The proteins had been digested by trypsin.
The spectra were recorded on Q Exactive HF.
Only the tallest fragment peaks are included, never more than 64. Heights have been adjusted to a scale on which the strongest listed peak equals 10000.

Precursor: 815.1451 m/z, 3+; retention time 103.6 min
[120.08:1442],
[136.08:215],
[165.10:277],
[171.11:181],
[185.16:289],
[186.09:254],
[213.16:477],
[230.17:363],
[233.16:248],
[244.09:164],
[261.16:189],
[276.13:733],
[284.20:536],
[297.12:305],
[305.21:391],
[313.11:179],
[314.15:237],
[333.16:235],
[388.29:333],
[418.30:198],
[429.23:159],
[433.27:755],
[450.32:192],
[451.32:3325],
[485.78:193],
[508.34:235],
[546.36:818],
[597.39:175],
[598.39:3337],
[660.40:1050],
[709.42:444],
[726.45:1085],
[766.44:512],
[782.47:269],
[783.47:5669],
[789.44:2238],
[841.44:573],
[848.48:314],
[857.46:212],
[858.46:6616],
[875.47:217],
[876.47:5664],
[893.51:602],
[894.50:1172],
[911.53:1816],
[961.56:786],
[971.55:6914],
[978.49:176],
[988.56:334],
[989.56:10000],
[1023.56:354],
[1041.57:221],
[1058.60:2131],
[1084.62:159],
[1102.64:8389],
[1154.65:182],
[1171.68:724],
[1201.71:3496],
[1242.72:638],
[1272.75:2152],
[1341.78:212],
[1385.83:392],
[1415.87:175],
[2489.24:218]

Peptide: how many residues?
16 amino acid residues.

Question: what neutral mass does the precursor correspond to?
2442.413 Da, where the mass equals 3 times (m/z − 1.00728).

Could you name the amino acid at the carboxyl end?
Lysine, written K.

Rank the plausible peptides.
#1 (tmtpro)-QLNESIIVALFQGQFK(tmtpro)	0.99

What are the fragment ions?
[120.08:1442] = immonium F,
[136.08:215] = n/a,
[165.10:277] = n/a,
[171.11:181] = int(VA),
[185.16:289] = int(IV-CO),
[186.09:254] = int(QG),
[213.16:477] = int(IV),
[230.17:363] = n/a,
[233.16:248] = int(LF-CO),
[244.09:164] = int(NE),
[261.16:189] = int(LF),
[276.13:733] = int(FQ),
[284.20:536] = int(IVA),
[297.12:305] = n/a,
[305.21:391] = tag ion,
[313.11:179] = n/a,
[314.15:237] = int(QGQ),
[333.16:235] = int(FQG),
[388.29:333] = n/a,
[418.30:198] = n/a,
[429.23:159] = n/a,
[433.27:755] = b1,
[450.32:192] = n/a,
[451.32:3325] = y1,
[485.78:193] = n/a,
[508.34:235] = n/a,
[546.36:818] = b2,
[597.39:175] = n/a,
[598.39:3337] = y2,
[660.40:1050] = b3,
[709.42:444] = y3-NH3,
[726.45:1085] = y3,
[766.44:512] = y4-NH3,
[782.47:269] = n/a,
[783.47:5669] = y4,
[789.44:2238] = b4,
[841.44:573] = n/a,
[848.48:314] = a5,
[857.46:212] = n/a,
[858.46:6616] = b5-H2O,
[875.47:217] = n/a,
[876.47:5664] = b5,
[893.51:602] = n/a,
[894.50:1172] = y5-NH3,
[911.53:1816] = y5,
[961.56:786] = a6,
[971.55:6914] = b6-H2O,
[978.49:176] = n/a,
[988.56:334] = n/a,
[989.56:10000] = b6,
[1023.56:354] = n/a,
[1041.57:221] = y6-NH3,
[1058.60:2131] = y6,
[1084.62:159] = b7-H2O,
[1102.64:8389] = b7,
[1154.65:182] = y7-NH3,
[1171.68:724] = y7,
[1201.71:3496] = b8,
[1242.72:638] = y8,
[1272.75:2152] = b9,
[1341.78:212] = y9,
[1385.83:392] = b10,
[1415.87:175] = n/a,
[2489.24:218] = n/a

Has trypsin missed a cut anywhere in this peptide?
Zero.